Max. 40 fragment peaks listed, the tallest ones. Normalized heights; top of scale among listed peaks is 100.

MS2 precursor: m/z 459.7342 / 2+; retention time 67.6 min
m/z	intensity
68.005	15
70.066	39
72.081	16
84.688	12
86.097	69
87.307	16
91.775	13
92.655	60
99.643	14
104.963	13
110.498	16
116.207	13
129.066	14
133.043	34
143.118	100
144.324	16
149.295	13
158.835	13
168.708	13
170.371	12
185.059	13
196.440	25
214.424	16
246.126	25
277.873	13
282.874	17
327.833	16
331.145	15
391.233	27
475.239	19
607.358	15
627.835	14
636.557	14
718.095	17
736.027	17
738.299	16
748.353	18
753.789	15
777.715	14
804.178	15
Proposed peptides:
1) GIC(+57.02)INWR (90%)
Formula: C40H63N13O10S | Mass error: -0.3 ppm | Intensity explained: 30% | Bonds covered: 3 of 6 | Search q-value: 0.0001 | Observed mass: 917.454 Da | Order not fixed by the main ion series: G1-I2, N5-R7
Peak assignments: imm L/I = 86.097 | imm C(cam) = 133.043 | a2 = 143.118 | b3 = 331.145 | y3 = 475.239 | y5 = 748.353

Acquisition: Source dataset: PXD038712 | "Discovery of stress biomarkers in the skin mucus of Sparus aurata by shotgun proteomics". The sample originates from Sparus aurata. Digestion of the proteins employed trypsin. Instrument = Q Exactive.